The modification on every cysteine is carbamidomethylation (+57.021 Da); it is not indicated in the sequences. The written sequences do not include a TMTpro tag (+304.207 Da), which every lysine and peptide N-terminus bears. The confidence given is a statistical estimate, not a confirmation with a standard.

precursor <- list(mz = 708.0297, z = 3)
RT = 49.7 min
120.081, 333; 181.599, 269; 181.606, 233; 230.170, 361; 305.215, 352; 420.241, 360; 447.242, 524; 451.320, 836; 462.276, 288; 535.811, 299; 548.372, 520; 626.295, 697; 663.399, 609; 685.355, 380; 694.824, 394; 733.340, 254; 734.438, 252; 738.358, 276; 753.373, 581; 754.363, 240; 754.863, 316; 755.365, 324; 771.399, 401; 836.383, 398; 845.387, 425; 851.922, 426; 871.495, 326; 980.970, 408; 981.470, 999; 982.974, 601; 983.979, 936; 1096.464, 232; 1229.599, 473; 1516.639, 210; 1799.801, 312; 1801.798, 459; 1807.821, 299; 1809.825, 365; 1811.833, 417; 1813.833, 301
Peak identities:
451.32: y1
663.40: y3
734.44: y4
871.50: y5
685.36: y9^2
851.92: y12^2
420.24: b1
753.37: b4
694.82: b9^2
836.38: b12^2
120.08: Imm-F
305.22: whole tag
Best hit: DAFDTLFDHAPDK with a sodium ion in place of a proton (+21.982 Da) (unlocalised)
Chance of being right: 90%
Close rivals: none
Precursor neutral mass: 2121.067 Da

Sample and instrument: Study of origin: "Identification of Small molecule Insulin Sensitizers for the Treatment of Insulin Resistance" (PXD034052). The specimen is from Mus musculus. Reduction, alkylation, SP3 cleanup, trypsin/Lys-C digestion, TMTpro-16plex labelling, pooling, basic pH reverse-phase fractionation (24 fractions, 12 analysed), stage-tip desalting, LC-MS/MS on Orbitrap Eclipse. Sample conditions: multiplex: pooled TMTpro-16plex channels of mixed experimental conditions. Digestion protease: trypsin. Peptides were fragmented with HCD and the spectra were recorded on Orbitrap Eclipse.